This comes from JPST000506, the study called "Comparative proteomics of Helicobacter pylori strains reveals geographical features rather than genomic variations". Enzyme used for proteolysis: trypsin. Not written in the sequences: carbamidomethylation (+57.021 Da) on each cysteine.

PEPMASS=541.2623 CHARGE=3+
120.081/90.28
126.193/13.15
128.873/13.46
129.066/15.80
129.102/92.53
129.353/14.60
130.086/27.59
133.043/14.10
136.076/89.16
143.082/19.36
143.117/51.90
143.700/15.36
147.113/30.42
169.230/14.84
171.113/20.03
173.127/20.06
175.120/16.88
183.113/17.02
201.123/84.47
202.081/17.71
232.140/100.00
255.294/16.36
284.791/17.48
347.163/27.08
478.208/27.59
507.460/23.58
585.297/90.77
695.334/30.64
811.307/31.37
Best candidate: KVENNLISMDMN[Deamidated]GR
Match confidence: 90%
Error: +3.1 ppm
Matched intensity: 28%
Backbone bonds with an ion: 6 of 13
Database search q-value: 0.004
Precursor neutral mass: 1620.765 Da
Interpreted peaks:
120.081/90.28 ?
126.193/13.15 ?
128.873/13.46 ?
129.066/15.80 ?
129.102/92.53 ?
129.353/14.60 ?
130.086/27.59 ?
133.043/14.10 ?
136.076/89.16 ?
143.082/19.36 ?
143.117/51.90 ?
143.700/15.36 ?
147.113/30.42 ?
169.230/14.84 ?
171.113/20.03 ?
173.127/20.06 ?
175.120/16.88 y1
183.113/17.02 ?
201.123/84.47 ?
202.081/17.71 ?
232.140/100.00 y2
255.294/16.36 ?
284.791/17.48 ?
347.163/27.08 y3
478.208/27.59 y4
507.460/23.58 ?
585.297/90.77 b5
695.334/30.64 ?
811.307/31.37 y7